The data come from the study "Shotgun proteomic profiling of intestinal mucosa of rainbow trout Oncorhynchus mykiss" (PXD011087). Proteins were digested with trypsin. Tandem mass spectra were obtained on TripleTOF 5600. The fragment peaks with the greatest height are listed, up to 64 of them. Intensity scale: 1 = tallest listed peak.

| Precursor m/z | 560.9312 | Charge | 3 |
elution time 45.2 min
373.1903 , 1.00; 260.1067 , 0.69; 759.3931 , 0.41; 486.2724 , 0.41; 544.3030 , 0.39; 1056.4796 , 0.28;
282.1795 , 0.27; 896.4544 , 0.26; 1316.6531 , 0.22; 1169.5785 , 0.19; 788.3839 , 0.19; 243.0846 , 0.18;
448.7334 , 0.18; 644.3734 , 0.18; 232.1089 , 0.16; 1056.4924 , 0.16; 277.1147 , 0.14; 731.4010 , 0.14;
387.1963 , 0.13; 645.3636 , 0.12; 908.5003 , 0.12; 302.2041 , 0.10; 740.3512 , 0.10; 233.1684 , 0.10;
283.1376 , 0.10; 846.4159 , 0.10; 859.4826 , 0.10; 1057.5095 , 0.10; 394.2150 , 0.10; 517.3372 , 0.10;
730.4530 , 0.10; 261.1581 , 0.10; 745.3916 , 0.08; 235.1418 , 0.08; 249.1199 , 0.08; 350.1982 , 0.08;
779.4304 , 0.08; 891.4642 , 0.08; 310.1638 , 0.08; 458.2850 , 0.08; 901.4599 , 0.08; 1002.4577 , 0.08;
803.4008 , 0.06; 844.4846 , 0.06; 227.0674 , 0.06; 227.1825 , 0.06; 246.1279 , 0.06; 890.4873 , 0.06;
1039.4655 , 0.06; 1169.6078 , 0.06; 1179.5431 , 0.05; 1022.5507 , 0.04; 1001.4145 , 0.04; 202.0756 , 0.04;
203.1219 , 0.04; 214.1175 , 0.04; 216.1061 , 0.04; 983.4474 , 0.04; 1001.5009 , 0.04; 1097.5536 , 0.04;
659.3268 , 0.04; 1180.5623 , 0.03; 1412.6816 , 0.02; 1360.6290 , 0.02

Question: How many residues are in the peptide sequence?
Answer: It has 13 residues.

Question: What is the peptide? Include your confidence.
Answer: {"NSYFIC[+57.0215]HDQEVIR": "firm"}

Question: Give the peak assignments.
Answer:
644.3734	y5
759.3931	y6
896.4544	y7
448.7334	y7²⁺
1056.4924	y8
1169.5785	y9
1316.6531	y10
740.3512	y11²⁺
1039.4655	y8-NH3

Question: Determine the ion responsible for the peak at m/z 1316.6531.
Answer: m/z: 1316.6531 | Ion: y10 | Description: the last 10 residues (FICHDQEVIR), charge 1+